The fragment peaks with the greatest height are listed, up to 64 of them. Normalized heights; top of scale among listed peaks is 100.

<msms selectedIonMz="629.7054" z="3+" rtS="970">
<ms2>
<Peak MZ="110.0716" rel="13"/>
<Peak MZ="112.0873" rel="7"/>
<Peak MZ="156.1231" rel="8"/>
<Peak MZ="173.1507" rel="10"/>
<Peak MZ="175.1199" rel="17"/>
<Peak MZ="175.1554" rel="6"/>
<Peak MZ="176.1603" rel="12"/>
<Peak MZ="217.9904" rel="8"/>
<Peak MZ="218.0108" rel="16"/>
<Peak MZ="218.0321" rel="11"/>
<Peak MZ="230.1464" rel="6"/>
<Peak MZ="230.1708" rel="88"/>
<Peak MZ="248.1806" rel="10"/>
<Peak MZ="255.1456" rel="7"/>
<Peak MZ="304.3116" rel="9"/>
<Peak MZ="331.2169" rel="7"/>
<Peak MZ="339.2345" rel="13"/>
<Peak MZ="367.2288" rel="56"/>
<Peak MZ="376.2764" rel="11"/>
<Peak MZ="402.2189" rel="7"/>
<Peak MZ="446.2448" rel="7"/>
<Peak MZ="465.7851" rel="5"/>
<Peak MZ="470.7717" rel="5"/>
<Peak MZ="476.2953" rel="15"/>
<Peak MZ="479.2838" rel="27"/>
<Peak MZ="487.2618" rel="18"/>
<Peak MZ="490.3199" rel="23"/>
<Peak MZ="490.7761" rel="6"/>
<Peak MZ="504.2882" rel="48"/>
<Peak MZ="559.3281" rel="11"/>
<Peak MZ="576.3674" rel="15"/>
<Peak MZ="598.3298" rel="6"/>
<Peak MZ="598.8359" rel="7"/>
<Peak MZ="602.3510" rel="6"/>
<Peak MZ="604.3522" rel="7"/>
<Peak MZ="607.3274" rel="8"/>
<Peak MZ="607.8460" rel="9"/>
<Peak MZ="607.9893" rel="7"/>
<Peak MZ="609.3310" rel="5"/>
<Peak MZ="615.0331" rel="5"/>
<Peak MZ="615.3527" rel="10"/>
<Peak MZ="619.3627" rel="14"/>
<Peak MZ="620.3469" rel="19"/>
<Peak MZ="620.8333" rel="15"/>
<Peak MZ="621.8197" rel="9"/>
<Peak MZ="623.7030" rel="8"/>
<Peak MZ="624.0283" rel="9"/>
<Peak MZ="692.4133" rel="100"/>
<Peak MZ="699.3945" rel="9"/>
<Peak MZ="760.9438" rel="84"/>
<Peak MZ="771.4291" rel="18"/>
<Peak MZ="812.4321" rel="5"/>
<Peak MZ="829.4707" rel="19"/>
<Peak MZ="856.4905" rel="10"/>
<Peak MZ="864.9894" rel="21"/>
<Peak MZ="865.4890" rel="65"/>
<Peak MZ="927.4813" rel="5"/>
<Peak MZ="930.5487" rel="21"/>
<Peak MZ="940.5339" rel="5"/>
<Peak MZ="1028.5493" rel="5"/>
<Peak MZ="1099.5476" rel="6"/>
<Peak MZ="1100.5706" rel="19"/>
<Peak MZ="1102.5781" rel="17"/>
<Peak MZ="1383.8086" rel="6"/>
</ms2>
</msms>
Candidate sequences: {"[TMT6plex]-HHPSIRPTLEGGK[TMT6plex]": 0.99}
Mass error: +2.7 ppm
Bonds covered: 6 of 12
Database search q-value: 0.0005
Protein's organism: Rattus norvegicus
Observed mass: 1886.094 Da
Stretches of unproven order: P3-R6, P7-L9
Fragment assignments:
  692.4133 y11²⁺
  230.1708 whole tag
  760.9438 y12²⁺
  367.2288 b1
  504.2882 b2
  479.2838 b6²⁺
  490.3199 y3
  930.5487 y7
  476.2953 a2
  619.3627 y4
  339.2345 a1
  110.0716 immonium H
  376.2764 y1
  624.0283 precursor-NH3³⁺
  699.3945 b10²⁺
  623.7030 precursor-H2O³⁺
  112.0873 immonium R-NH3
  1383.8086 y11
  940.5339 b6-NH3
  470.7717 b6-NH3²⁺

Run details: Species sampled: Rattus norvegicus. The sample: material: adenohypophysis; multiplexed conditions: negative control and GnRH (gonadorelin) treated. The protease used was trypsin. Spectra were recorded on Q Exactive HF using HCD fragmentation.